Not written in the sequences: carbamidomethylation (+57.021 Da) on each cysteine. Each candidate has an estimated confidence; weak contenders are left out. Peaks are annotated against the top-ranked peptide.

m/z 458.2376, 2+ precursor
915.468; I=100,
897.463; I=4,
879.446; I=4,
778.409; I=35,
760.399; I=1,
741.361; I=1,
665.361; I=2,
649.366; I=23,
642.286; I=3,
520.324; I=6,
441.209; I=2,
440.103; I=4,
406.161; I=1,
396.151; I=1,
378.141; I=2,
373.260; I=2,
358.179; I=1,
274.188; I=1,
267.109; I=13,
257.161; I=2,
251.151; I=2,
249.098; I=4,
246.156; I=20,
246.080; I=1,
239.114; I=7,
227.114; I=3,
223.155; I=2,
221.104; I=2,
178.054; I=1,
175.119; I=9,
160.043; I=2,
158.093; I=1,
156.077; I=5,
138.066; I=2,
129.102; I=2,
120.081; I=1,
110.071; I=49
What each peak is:
ion	m/z
y1	175.119
y2	274.188
y3	373.260
y4	520.324
y5	649.366
y6	778.409
b2	267.109
b3	396.151
b5	642.286
b6	741.361
y1-NH3	158.093
y2-NH3	257.161
y6-H2O	760.399
b2-H2O	249.098
b3-H2O	378.141
a2	239.114
precursor	915.468
internal-EEF	406.161
immonium H	110.071
immonium F	120.081
Putative IDs:
1) HEEFVVR, probability 99%
Molecular formula: C41H62N12O12
Calculated monoisotopic mass: 914.4610 Da
Precursor mass error: -0.4 ppm
Explained intensity: 82%
Cleavages seen: 6 of 6
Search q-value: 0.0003
From protein: RNA-binding protein FXR1 (FXR1, P51114)
Location: 220-226
Taxon: Homo sapiens
Precursor neutral mass: 914.461 Da
Specificity: one end was not made by the enzyme
Order taken from the database: none

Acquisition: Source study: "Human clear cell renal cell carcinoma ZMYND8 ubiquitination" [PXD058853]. Sample origin: Homo sapiens. Sample details: strain: HEK293T; material: cell lysate immunoprecipitate; genotype: overexpression of tagged ZMYND8, ubiquitin and SPOP. Enzyme: trypsin. Data were collected on LTQ Orbitrap Elite. Fragment peaks have been charge-reduced to 1+ wherever their charge could be determined.